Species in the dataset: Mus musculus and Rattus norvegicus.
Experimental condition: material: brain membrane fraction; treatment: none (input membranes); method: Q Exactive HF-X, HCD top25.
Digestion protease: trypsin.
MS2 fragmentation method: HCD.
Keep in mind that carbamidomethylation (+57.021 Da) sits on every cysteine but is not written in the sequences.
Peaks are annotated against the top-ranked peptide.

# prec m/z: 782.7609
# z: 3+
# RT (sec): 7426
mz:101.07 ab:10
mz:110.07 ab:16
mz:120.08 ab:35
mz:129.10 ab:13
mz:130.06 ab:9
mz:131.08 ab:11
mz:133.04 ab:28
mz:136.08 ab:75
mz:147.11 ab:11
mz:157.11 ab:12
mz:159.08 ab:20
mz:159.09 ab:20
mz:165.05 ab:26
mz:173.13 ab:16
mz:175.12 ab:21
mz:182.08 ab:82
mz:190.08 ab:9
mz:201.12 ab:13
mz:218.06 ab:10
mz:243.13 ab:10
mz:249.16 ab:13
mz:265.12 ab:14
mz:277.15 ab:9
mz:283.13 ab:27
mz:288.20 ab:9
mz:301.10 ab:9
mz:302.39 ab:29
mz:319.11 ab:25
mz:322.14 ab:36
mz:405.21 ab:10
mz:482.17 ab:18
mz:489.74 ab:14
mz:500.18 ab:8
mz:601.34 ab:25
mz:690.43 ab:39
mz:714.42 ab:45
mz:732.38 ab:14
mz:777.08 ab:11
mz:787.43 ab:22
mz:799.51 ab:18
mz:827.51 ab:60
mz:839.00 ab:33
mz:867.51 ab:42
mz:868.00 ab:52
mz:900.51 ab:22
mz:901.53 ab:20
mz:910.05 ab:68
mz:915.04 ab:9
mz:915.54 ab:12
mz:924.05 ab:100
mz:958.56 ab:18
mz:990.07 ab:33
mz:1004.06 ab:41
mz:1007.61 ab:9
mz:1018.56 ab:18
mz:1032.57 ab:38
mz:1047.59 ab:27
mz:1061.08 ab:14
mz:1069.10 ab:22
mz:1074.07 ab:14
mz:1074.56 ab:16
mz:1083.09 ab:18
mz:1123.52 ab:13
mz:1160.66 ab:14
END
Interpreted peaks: 924.05: b17²⁺; 182.08: y1; 136.08: Y immonium; 827.51: b7; 868.00: b16²⁺ iso1; 714.42: b6; 867.51: b16²⁺; 1004.06: b18²⁺; 690.43: b12²⁺; 1032.57: b19²⁺; 322.14: y3-H2O; 120.08: F immonium; 839.00: b15²⁺; 133.04: C(cam) immonium; 283.13: y2; 601.34: b5; 319.11: internal-CGT; 175.12: b3-H2O²⁺; 159.08: internal-GT; 1083.09: b20²⁺; 482.17: y4-H2O; 799.51: a7; 1074.56: b20-H2O²⁺ iso1; 173.13: internal-LS-CO; 265.12: y2-H2O; 1074.07: b20-H2O²⁺; 1123.52: y10; 201.12: internal-LS; 915.54: b17-NH3²⁺; 131.08: internal-GT-CO; 777.08: precursor-NH3³⁺; 218.06: internal-CG; 1007.61: b9-H2O; 915.04: b17-H2O²⁺; 301.10: internal-CGT-H2O; 500.18: y4
ID: RPLSFLLPTVVRPAEGLCGTY
Chance of being right: 0.99
Formula: C107H172N28O29S
Error: +1.8 ppm
Intensity explained: 67%
Bond coverage: 11 of 20
Measured neutral mass: 2345.261 Da
Termini: one end was not made by the enzyme